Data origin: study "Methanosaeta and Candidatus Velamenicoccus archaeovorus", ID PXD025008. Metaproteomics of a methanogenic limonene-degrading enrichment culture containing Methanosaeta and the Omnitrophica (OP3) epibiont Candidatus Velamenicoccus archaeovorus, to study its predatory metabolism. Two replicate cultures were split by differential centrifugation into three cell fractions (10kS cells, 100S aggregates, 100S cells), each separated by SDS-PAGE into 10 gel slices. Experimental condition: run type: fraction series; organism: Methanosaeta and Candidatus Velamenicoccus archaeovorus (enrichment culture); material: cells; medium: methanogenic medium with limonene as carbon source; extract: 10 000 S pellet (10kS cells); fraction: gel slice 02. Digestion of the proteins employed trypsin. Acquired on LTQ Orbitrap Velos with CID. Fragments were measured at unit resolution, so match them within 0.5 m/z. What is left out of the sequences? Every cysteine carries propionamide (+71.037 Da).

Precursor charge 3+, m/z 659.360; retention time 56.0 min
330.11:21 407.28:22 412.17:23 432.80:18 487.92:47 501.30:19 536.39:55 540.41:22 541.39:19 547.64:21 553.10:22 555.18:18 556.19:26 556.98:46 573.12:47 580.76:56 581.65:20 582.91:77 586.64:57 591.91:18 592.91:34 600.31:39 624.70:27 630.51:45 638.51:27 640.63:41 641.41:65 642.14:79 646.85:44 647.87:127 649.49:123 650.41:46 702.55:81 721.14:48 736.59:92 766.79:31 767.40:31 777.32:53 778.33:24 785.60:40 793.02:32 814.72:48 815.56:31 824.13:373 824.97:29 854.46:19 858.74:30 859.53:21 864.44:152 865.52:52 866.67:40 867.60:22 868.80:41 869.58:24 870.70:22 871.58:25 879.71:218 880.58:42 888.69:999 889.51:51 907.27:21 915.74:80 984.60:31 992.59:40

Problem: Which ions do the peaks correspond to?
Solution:
407.28,y3 +FLK
536.39,y4 +E
649.49,y5 +I
864.44,y7 +SQ
992.59,y8 +Q
702.55,y12^2
824.13,y14^2 +NE
888.69,y15^2 +E
330.11,b3 +SLE
871.58,b8
984.60,b9 +L
879.71,y15-H2O^2
650.41,y5 iso1
865.52,y7 iso1

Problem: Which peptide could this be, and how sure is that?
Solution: {"SLENEKLGLQSQIEFLK": "99%"}

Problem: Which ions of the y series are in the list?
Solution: y3, y4, y5, y7, y8, y12, y14 and y15.

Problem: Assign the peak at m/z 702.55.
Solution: The peak at m/z 702.55 is y12^2: the last 12 residues (KLGLQSQIEFLK), charge 2+.